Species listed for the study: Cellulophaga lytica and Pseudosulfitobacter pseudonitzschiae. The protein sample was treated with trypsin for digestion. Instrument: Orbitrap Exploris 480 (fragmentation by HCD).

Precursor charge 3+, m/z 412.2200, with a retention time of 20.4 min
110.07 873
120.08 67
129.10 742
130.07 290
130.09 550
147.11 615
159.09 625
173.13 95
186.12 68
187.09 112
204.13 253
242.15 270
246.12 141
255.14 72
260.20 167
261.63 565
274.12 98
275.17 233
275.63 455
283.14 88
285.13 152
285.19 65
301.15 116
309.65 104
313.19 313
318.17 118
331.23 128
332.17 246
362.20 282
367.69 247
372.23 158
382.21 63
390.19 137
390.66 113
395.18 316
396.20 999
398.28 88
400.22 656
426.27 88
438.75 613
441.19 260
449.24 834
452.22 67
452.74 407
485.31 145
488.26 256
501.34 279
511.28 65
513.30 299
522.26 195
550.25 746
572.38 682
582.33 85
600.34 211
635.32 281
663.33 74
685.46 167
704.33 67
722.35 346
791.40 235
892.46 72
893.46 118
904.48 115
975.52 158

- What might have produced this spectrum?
  KGDVISWSSAGK, 99%

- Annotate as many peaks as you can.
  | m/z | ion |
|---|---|
| 129.10 | y1-H2O |
| 130.09 | y1-NH3 |
| 147.11 | y1 |
| 159.09 | immonium W |
| 186.12 | b2 |
| 204.13 | y2 |
| 275.17 | y3 |
| 283.14 | b3-H2O |
| 301.15 | b3 |
| 309.65 | y6-NH3 2+ |
| 362.20 | y4 |
| 372.23 | a4 |
| 382.21 | b4-H2O |
| 400.22 | b4 |
| 449.24 | y5 |
| 485.31 | a5 |
| 513.30 | b5 |
| 582.33 | b6-H2O |
| 600.34 | b6 |
| 635.32 | y6 |
| 704.33 | y7-H2O |
| 722.35 | y7 |
Probably co-isolated: HFQHLAGLAIK (3+), giving y2 260.20, b2 285.13, y3 331.23, y5 501.34, b4 550.25, y6 572.38, b5 663.33, y7 685.46, b7 791.40, b8 904.48, b9 975.52